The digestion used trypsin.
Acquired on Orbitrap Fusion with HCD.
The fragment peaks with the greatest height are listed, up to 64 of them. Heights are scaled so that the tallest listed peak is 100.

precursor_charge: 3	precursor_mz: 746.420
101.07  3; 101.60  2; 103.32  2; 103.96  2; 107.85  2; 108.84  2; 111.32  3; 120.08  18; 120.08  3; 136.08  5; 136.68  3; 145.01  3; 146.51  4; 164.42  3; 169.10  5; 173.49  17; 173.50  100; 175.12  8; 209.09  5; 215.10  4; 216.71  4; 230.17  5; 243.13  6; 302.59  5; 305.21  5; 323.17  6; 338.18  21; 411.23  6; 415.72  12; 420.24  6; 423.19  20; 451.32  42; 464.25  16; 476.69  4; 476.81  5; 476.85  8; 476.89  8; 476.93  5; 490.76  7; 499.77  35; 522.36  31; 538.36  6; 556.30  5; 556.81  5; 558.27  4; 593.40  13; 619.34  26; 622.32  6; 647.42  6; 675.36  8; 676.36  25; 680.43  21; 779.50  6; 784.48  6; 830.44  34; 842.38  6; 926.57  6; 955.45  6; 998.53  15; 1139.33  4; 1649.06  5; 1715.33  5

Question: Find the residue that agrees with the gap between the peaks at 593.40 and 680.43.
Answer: Here the gap is 87.03, a match for serine (S) with its residue mass of 87.03.

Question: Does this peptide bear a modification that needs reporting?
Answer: Yes, it is modified: a TMTpro tag on the N-terminus and a TMTpro tag on K17.

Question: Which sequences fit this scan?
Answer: [+304.2071]-DAQGPGPALEAFVSAAK[+304.2071], probability 0.99

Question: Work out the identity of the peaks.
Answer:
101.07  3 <Imm-Q>; 101.60  2 <?>; 103.32  2 <?>; 103.96  2 <?>; 107.85  2 <?>; 108.84  2 <?>; 111.32  3 <?>; 120.08  18 <Imm-F>; 120.08  3 <?>; 136.08  5 <?>; 136.68  3 <?>; 145.01  3 <?>; 146.51  4 <?>; 164.42  3 <?>; 169.10  5 <?>; 173.49  17 <?>; 173.50  100 <?>; 175.12  8 <?>; 209.09  5 <?>; 215.10  4 <?>; 216.71  4 <?>; 230.17  5 <?>; 243.13  6 <?>; 302.59  5 <?>; 305.21  5 <tag ion>; 323.17  6 <internal PGPA>; 338.18  21 <?>; 411.23  6 <internal PALE>; 415.72  12 <?>; 420.24  6 <b1>; 423.19  20 <?>; 451.32  42 <y1>; 464.25  16 <?>; 476.69  4 <?>; 476.81  5 <?>; 476.85  8 <?>; 476.89  8 <?>; 476.93  5 <?>; 490.76  7 <?>; 499.77  35 <?>; 522.36  31 <y2>; 538.36  6 <?>; 556.30  5 <?>; 556.81  5 <?>; 558.27  4 <?>; 593.40  13 <y3>; 619.34  26 <b3>; 622.32  6 <?>; 647.42  6 <?>; 675.36  8 <?>; 676.36  25 <b4>; 680.43  21 <y4>; 779.50  6 <y5>; 784.48  6 <?>; 830.44  34 <b6>; 842.38  6 <?>; 926.57  6 <y6>; 955.45  6 <?>; 998.53  15 <b8>; 1139.33  4 <?>; 1649.06  5 <?>; 1715.33  5 <?>

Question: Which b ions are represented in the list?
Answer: b1, b3, b4, b6 and b8.

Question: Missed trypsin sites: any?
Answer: Missed sites: 0.

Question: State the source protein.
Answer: Nucleolar pre-ribosomal-associated protein 1 (Urb1, Q571H0), residues 41 to 57.